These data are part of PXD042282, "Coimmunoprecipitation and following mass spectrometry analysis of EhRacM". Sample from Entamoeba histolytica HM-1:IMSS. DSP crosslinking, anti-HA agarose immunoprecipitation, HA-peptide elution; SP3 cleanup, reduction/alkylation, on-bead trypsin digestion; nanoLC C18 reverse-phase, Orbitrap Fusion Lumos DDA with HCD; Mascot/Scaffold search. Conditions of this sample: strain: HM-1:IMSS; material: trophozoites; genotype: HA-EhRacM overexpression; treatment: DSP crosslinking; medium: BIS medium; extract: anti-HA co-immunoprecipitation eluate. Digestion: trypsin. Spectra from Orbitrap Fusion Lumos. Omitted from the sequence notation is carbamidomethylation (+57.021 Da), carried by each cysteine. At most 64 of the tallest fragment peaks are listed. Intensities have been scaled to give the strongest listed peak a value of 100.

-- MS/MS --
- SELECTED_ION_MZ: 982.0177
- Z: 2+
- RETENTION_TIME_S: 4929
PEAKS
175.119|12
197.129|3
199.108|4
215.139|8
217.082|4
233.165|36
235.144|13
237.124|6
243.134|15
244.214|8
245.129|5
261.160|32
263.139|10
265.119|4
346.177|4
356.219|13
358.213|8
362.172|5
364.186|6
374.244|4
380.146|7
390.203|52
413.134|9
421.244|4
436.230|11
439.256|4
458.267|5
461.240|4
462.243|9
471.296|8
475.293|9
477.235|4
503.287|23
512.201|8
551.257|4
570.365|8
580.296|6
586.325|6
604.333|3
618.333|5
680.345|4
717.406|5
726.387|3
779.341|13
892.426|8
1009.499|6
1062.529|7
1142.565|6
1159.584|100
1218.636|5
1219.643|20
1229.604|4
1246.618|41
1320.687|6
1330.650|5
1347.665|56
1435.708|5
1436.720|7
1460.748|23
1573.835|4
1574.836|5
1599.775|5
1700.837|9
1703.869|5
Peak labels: y1 +R 175.12, y3 +FN 436.23, y4 +D 551.26, y6 +NN 779.34, y7 +I 892.43, y9 +GL 1062.53, y10 +P 1159.58, y10++ 580.30, y11 +S 1246.62, y12 +T 1347.67, y13 +L 1460.75, y14 +L 1573.84, b2 +FI 261.16, b3 +E 390.20, b4 +L 503.29, y10-NH3 1142.57, a2 233.17, a4 475.29, int LT-H2O 197.13, int LT 215.14, int IE 243.13, int IEL 356.22, y14 M+1 1574.84
Best candidate: FIELLTSPGLINNDFNR
Conf.: near certain, 99%
PTMs: none
Elemental formula: C89H139N23O27
Precursor error: -0.1 ppm
Bond coverage: 12 of 16
Source protein: Ras guanine nucleotide exchange factor, putative (EHI_023270, C4LUN8)
Location: 503-519
Taxon: Entamoeba histolytica
Precursor neutral mass: 1962.021 Da
Residues the ladder does not order: F1-I2, G9-L10, F15-N16